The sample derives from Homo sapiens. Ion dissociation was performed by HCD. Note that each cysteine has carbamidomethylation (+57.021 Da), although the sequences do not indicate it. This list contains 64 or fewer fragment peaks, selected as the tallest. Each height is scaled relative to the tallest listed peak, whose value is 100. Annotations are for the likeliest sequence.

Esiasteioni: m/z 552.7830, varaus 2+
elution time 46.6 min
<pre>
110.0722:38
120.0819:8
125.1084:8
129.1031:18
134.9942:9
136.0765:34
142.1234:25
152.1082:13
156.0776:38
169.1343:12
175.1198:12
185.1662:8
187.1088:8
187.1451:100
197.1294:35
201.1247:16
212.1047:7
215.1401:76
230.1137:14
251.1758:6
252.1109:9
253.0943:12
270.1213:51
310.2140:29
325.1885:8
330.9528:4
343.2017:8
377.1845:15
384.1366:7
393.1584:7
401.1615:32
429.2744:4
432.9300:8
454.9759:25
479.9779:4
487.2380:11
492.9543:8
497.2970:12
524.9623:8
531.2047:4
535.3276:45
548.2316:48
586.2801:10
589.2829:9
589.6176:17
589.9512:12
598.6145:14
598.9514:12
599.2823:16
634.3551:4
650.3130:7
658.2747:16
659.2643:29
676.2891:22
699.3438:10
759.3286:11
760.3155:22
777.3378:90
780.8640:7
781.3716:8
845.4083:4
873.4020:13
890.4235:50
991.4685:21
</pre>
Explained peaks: [(156.0776, "y1 +H"), (270.1213, "y2 +N"), (401.1615, "y3 +M"), (548.2316, "y4 +F"), (676.2891, "y5 +Q"), (777.3378, "y6 +T"), (890.4235, "y7 +I"), (991.4685, "y8 +T"), (215.1401, "b2 +LT"), (429.2744, "b4 +IT"), (252.1109, "y2-18"), (253.0943, "y2-17"), (384.1366, "y3-17"), (531.2047, "y4-17"), (659.2643, "y5-17"), (759.3286, "y6-18"), (760.3155, "y6-17"), (873.4020, "y7-17"), (487.2380, "y8-18^2"), (197.1294, "b2-18"), (310.2140, "b3-18"), (187.1451, "a2"), (212.1047, "TQ-18 internal"), (230.1137, "TQ internal"), (325.1885, "ITQ-18 internal"), (343.2017, "ITQ internal"), (377.1845, "TQF internal"), (393.1584, "FMN internal"), (110.0722, "H immonium"), (120.0819, "F immonium")]
Best match: LTITQFMNH [99%]
Elemental formula: C49H77N13O14S
Calculated mass: 1103.5434 Da
Precursor error: +7.3 ppm
Bond coverage: 8 of 8
Source protein: MAP kinase-activated protein kinase 3 (MAPKAPK3, Q16644)
Protein positions: 293-301
Taxon: Homo sapiens